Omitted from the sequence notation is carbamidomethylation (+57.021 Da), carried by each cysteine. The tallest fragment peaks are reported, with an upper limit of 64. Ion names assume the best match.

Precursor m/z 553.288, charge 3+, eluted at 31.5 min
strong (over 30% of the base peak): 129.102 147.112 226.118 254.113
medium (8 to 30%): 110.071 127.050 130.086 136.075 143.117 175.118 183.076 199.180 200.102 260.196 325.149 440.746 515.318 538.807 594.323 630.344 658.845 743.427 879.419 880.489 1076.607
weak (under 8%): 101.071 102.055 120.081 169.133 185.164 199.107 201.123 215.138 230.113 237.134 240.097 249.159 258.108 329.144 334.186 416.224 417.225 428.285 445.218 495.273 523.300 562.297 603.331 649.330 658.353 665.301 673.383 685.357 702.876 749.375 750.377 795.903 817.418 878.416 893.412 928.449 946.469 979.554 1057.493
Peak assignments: y1 +K (147.112), y2 +I (260.196), y4 +PA (428.285), y5 +S (515.318), y6 +D (630.344), y7 +L (743.427), y8 +H (880.489), y8 2+ (440.746), y9 +V (979.554), y10 +P (1076.607), y10 2+ (538.807), y11 2+ +E (603.331), y13 2+ +AQ (702.876), b3 +N[Ammonia-loss]GV (254.113), b4 +A (325.149), y1-H2O (129.102), y1-NH3 (130.086), y5-H2O 2+ (249.159), y11-H2O 2+ (594.323), y12-H2O 2+ (658.353), y12-NH3 2+ (658.845), a2 (127.050), a3 (226.118), internal AQ (200.102), internal QE-CO (230.113), internal VH (237.134), internal QE-H2O (240.097), internal QE (258.108), internal AQE (329.144), internal PVH (334.186), internal PVHLD (562.297), internal PVHLDS (649.330), imm(Q) (101.071), imm(E) (102.055), imm(H) (110.071)
Possible peptides:
- N[Ammonia-loss]GVAQEPVHLDSPAIK - favoured
Precursor neutral mass: 1656.842 Da

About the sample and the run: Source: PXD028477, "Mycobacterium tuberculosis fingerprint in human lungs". Species in the dataset: Homo sapiens and Mycobacterium tuberculosis H37Rv. Proof-of-concept study testing whether pulmonary tuberculosis can be diagnosed from exhaled breath condensate (EBC) by detecting Mycobacterium tuberculosis lipids, lipoarabinomannan and proteins. Label-free proteomics compared individual EBCs from smear-positive adult TB patients and culture- or smear-positive children with healthy adults, healthy children and adults with bacterial pneumonia, and followed some children during anti-TB treatment. Sample conditions: material: exhaled breath condensate; extract: total protein, trypsin digest. Enzymatic digestion was performed using trypsin. Spectrometer: Q Exactive HF-X.